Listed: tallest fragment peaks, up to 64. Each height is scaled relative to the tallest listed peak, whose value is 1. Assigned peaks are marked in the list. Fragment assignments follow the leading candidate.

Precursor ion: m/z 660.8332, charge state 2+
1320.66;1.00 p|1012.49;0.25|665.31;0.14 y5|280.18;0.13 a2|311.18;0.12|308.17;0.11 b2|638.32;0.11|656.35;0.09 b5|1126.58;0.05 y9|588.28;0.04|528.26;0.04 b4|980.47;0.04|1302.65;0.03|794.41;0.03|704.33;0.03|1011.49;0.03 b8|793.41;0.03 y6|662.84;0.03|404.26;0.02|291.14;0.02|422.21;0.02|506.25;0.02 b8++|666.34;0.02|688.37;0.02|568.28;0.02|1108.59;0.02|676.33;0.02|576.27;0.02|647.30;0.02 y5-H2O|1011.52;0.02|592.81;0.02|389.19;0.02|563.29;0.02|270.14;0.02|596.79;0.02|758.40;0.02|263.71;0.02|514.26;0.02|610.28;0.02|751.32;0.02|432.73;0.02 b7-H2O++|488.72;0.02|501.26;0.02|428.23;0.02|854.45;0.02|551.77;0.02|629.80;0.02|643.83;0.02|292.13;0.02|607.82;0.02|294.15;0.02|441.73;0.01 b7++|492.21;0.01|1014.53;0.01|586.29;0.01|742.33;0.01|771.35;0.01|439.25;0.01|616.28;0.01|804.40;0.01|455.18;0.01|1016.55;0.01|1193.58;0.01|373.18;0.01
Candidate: H[+57.0215]LGYKPEEYK
Match confidence: possible
Other possibilities: [+57.0215]-HLGYKPEEYK (unlikely)
From protein: Unconventional myosin-Ic (Myo1c, Q9WTI7); Organism: Mus musculus

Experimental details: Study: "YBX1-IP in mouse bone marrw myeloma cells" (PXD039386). Species of origin: Mus musculus. Conditions of this sample: material: bone marrow myeloma cells; treatment: immunoprecipitation with anti-YBX1 antibody; extract: YBX1 immunoprecipitate, in-gel trypsin digest. The digestion used trypsin. MS/MS on Q Exactive HF, fragmentation by CID.